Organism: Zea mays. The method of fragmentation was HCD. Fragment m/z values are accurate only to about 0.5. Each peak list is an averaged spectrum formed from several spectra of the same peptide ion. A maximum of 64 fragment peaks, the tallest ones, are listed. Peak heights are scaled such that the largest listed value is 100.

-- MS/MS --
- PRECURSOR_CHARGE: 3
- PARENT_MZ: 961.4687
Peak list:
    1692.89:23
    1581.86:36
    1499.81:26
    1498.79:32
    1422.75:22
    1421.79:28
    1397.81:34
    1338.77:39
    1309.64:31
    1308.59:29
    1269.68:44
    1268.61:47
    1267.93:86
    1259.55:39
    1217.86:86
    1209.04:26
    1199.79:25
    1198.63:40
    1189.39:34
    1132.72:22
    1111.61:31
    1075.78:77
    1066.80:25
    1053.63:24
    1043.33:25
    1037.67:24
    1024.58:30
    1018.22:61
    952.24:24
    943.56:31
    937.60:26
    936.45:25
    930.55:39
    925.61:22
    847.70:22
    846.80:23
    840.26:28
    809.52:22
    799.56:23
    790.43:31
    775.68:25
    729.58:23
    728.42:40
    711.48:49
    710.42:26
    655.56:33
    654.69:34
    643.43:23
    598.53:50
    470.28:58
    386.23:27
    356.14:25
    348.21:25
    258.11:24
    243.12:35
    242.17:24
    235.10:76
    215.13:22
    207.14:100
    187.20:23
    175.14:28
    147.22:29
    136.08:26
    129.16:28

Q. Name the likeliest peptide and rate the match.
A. SFLTGNIDNEVGHTQASSSFTSNSILR - 99%

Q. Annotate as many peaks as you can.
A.
- y1, 175.14
- a2, 207.14
- b2, 235.10
- b3, 348.21
- y4-H2O, 470.28
- y7, 790.43
- y15-H2O^2, 809.52
- y16^2, 846.80
- y8, 937.60
- y18-H2O^2, 952.24
- y19^2, 1018.22
- y9, 1024.58
- y20^2, 1075.78
- y10, 1111.61
- y22^2, 1189.39
- y11, 1198.63
- y11+i, 1199.79
- y23^2, 1217.86
- y24^2, 1267.93
- y12, 1269.68
- y13, 1397.81
- y14, 1498.79
- y14+i, 1499.81
- y16, 1692.89

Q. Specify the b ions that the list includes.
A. b2 and b3.

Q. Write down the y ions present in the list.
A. y1, y7, y8, y9, y10, y11, y12, y13, y14, y16, y19, y20, y22, y23 and y24.

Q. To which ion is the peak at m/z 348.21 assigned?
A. The ion b3 accounts for m/z 348.21: the first 3 residues (SFL), charge 1+.

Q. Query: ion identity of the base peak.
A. The peak at m/z 207.14 belongs to a2, i.e. the first 2 residues (SF), charge 1+, minus CO.